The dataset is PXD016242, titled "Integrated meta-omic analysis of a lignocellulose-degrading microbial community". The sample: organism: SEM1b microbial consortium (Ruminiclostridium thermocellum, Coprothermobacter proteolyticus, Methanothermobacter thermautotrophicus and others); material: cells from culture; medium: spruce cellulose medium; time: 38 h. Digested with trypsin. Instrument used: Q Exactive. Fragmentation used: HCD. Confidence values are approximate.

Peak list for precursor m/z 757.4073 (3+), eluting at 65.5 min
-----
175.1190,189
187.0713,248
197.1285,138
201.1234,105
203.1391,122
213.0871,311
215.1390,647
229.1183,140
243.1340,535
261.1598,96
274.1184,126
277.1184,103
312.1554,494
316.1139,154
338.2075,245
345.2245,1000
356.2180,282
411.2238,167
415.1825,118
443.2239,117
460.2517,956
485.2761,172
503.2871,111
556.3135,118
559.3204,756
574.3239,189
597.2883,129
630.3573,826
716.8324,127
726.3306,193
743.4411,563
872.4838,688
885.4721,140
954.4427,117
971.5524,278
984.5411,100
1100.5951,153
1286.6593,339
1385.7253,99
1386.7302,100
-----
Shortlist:
#1 EILFAPDVVGEEVELAVN(+0.98)GLR [very high]
Precursor mass error: +7.0 ppm; Bond coverage: 15 of 20; Source protein: Phosphoglycerate kinase (pgk, B5Y8I0); Precursor neutral mass: 2269.200 Da; Residues whose order the peaks leave open: E1-I2, P6-V8, G10-E11, G19-L20
Peaks accounted for: 175.12 = y1; 187.07 = int. GE; 201.12 = int. EV-CO; 213.09 = int. PD; 215.14 = a2; 229.12 = int. EV; 243.13 = b2; 261.16 = int. LF; 312.16 = int. PDV; 316.11 = int. GEE; 338.21 = b3-H2O; 345.22 = y3; 356.22 = b3; 411.22 = int. PDVV; 415.18 = int. VGEE; 443.22 = y4-NH3; 460.25 = y4; 485.28 = b4-H2O; 503.29 = b4; 556.31 = b5-H2O; 559.32 = y5; 574.32 = b5; 597.29 = int. PDVVGE; 630.36 = y6; 743.44 = y7; 872.48 = y8; 885.47 = b8; 971.55 = y9; 984.54 = b9; 1100.60 = y10; 1286.66 = y12; 1385.73 = y13; 1386.73 = y13 13C